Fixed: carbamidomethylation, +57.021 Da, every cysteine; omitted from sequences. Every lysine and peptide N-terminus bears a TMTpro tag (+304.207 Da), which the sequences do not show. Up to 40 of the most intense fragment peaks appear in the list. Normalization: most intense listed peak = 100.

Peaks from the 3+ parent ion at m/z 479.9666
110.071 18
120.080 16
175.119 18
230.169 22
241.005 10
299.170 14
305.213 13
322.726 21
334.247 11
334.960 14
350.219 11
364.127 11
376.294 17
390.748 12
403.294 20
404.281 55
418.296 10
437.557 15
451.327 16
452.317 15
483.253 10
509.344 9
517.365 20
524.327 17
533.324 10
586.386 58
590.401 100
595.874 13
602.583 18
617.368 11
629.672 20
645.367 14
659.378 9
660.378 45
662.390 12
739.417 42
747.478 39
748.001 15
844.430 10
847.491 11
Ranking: {"VLS[-18.0106]IQSHVIR": "90%"}
Formula: C59[13C]7H113N17[15N]2O16
Monoisotopic mass: 1436.8788 Da
Precursor mass error: -0.6 ppm
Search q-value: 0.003
Source protein: Pyridoxal kinase (PDXK, O00764)
Position in protein: 7-16
Organism: Homo sapiens
Explained peaks: 175.119 (y1), 524.327 (y4), 739.417 (y6), 404.281 (b1), 517.365 (b2), 586.386 (b3), 350.219 (internal-HVI), 110.071 (immonium H), 305.213 (intact tag)

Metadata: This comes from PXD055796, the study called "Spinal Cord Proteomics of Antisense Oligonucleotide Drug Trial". Material from Homo sapiens was analysed. Sample details: run type: fraction series; material: spinal cord tissue; extract: high-pH reversed-phase peptide fraction; fraction: 25. Proteins were cut into peptides with trypsin. Data were collected with HCD fragmentation on Orbitrap Astral.